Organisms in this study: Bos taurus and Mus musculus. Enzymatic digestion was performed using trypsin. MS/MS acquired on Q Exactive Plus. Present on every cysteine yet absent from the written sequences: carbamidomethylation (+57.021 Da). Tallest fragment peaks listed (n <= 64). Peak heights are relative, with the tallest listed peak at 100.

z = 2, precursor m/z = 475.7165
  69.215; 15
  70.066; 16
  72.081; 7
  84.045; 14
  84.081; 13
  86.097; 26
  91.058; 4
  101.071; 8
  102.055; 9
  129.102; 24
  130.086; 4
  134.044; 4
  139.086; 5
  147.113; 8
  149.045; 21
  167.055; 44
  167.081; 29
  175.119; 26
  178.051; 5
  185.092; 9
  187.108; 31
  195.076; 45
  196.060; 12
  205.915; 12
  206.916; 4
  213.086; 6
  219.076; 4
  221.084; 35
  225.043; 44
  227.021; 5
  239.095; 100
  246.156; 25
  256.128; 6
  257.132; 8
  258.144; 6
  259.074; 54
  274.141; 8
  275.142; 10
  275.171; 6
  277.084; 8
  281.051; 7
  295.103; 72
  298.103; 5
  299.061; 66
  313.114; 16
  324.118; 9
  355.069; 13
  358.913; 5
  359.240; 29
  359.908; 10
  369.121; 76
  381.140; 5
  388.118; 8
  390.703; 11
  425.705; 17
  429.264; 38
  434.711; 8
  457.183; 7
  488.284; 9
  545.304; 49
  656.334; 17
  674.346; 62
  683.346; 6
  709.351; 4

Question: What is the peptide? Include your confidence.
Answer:
  EM[Oxidation]EGELAR (prob. 99%)

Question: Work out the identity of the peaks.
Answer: y1 +R 175.119; y2 +A 246.156; y3 +L 359.240; y4 +E 488.284; y5 +G 545.304; y6 +E 674.346; b2 +EM[Oxidation] 277.084; y6-H2O 656.334; b2-CH4SO 213.086; b2-H2O 259.074; b3-H2O 388.118; a1 102.055; Imm-E-H2O 84.045; Imm-L/I 86.097